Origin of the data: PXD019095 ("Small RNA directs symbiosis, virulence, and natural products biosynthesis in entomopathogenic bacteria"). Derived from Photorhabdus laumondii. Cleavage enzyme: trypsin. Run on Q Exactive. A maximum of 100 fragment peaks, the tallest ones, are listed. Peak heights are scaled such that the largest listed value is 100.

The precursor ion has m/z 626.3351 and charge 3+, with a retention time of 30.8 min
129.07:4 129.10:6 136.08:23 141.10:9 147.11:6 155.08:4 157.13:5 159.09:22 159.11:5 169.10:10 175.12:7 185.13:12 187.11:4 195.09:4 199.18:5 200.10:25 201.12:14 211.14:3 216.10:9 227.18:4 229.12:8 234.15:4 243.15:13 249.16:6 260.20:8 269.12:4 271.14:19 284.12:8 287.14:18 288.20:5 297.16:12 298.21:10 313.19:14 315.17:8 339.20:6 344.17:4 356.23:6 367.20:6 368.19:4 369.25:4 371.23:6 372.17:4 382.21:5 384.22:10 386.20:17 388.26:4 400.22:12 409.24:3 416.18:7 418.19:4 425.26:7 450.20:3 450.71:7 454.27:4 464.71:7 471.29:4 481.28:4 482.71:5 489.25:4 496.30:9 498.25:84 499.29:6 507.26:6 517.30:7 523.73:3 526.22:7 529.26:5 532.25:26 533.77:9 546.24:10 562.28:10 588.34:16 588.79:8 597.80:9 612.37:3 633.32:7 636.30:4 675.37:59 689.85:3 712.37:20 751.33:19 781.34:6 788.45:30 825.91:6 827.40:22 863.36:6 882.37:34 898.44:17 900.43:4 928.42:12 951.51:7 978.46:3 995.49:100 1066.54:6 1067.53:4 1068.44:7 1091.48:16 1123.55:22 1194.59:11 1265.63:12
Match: VSQALIAAGAPADSEAHIR (0.99)
Monoisotopic mass: 1875.9803 Da
Precursor error: +1.7 ppm
Matched intensity: 55%
Bonds covered: 16 of 18
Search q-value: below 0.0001
Measured neutral mass: 1875.983 Da
Residues whose order the peaks leave open: V1-S2, S14-E15
Assigned peaks:
* 129.07 = internal-AG
* 157.13 = internal-AL-CO
* 159.11 = a2+
* 169.10 = b2-H2O+
* 175.12 = y1+
* 185.13 = internal-AL
* 187.11 = b2+
* 199.18 = internal-LI-CO
* 200.10 = internal-QA
* 216.10 = internal-SQ
* 227.18 = internal-LI
* 269.12 = internal-SQA-H2O
* 271.14 = internal-AAGA
* 284.12 = internal-PAD
* 287.14 = internal-SQA
* 288.20 = y2+
* 297.16 = b3-H2O+
* 298.21 = internal-ALI
* 313.19 = internal-QAL
* 315.17 = b3+
* 368.19 = b4-H2O+
* 369.25 = internal-ALIA
* 386.20 = b4+
* 400.22 = internal-SQAL
* 425.26 = y3+
* 471.29 = a5+
* 481.28 = b5-H2O+
* 489.25 = y9-H2O++
* 496.30 = y4+
* 498.25 = y9++
* 499.29 = b5+
* 533.77 = y10++
* 562.28 = y11++
* 588.79 = y12-H2O++
* 597.80 = y12++
* 612.37 = b6+
* 633.32 = y13++
* 689.85 = y14++
* 712.37 = y6+
* 827.40 = y7+
* 898.44 = y8+
* 978.46 = y9-NH3+
* 995.49 = y9+
* 1066.54 = y10+
* 1067.53 = y10+ M+1
* 1123.55 = y11+
* 1194.59 = y12+
* 1265.63 = y13+
Further peaks fit a co-eluting peptide: VEGHKDDFYLSAEQLK, 3+, precursor 626.98. Ions: y1+ 147.11, b2+ 229.12, y2+ 260.20, y3+ 388.26, y4+ 517.30, y5+ 588.34, y6+ 675.37, b7+ 781.34, y7+ 788.45, b8+ 928.42, y8+ 951.51, b9+ 1091.48